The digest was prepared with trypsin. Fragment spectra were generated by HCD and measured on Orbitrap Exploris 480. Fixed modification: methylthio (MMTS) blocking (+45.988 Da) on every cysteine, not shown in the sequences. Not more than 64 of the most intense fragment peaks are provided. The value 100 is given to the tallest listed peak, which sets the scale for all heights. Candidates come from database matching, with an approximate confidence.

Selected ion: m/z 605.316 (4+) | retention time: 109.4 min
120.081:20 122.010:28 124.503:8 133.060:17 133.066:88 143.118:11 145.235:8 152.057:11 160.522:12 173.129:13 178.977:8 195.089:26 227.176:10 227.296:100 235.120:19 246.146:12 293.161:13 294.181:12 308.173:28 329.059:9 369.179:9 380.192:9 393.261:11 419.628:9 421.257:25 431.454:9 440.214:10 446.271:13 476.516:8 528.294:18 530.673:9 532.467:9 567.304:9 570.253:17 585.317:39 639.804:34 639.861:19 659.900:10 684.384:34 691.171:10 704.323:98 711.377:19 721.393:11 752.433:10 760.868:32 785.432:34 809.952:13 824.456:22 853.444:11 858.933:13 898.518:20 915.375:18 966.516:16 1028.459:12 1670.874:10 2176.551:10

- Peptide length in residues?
  21 residues in total.

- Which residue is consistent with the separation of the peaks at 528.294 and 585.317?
  The difference is 57.023, which corresponds to glycine (G), residue mass 57.021.

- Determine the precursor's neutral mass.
  2417.235 Da; that is (m/z − 1.00728) times 4.

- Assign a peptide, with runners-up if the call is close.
  HGIICTEDLIHEILTVGPHFK
ID confidence: secure, 99%

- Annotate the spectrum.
  * 120.081 = F immonium
* 195.089 = b_2
* 227.176 = int. II
* 235.120 = int. PH
* 293.161 = y_5++
* 294.181 = y_2
* 308.173 = b_3
* 380.192 = int. IHE
* 393.261 = a_4
* 421.257 = b_4
* 528.294 = y_4
* 570.253 = b_5
* 585.317 = y_5
* 639.804 = b_11++
* 684.384 = y_6
* 704.323 = b_12++
* 752.433 = y_13++
* 760.868 = b_13++
* 785.432 = y_7
* 809.952 = y_14++
* 858.933 = b_15-H2O++
* 898.518 = y_8
* 915.375 = b_8
* 1028.459 = b_9

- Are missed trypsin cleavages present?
  Zero missed sites.

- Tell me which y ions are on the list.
  y2, y4, y5, y6, y7, y8, y13 and y14.

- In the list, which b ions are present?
  b2, b3, b4, b5, b8, b9, b11, b12 and b13.